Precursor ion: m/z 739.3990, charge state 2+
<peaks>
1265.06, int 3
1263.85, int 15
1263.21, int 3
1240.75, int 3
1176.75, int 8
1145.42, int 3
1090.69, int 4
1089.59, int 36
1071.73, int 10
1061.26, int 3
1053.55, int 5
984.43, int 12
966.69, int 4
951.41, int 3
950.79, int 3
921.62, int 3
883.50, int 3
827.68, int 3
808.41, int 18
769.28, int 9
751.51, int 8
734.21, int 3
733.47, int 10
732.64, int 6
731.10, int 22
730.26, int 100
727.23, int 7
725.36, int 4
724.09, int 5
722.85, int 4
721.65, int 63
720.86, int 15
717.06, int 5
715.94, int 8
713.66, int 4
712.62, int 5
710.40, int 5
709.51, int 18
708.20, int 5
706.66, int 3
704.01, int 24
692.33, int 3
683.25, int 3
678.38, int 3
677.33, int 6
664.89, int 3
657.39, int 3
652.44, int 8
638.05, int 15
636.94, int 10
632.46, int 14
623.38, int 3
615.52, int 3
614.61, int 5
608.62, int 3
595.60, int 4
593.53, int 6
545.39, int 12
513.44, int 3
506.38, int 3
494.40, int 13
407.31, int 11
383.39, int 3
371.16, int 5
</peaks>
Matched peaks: y3 +PYK 407.31 | y4 +S 494.40 | y5 +T 595.60 | y6 +N 709.51 | y7 +V 808.41 | y8 +L 921.62 | y10 +PA 1089.59 | y10(2+) 545.39 | y11 +S 1176.75 | y12 +S 1263.85 | y12(2+) 632.46 | b9 883.50 | b10 +T 984.43 | b11 +S 1071.73 | y6-NH3 692.33 | b4-H2O 371.16 | b7-H2O 652.44 | b8-H2O 751.51 | b10-H2O 966.69 | b11-H2O 1053.55 | prec-H2O(2+) 730.26 | y6+i 710.40 | y10+i 1090.69
Candidate: LTSSPALVNTSPYK
Estimated probability: 0.99
Close rivals: none found
Formula: C66H108N16O22 | Intensity explained: 52% | Observed mass: 1476.783 Da | Order taken from the database: L1-T2, P5-A6, P12-K14

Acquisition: Sample conditions: organism: Glycine max (soybean). Digested with trypsin. MS instrument: LTQ Orbitrap. Fragment masses are of low resolution, good to about 0.5 m/z.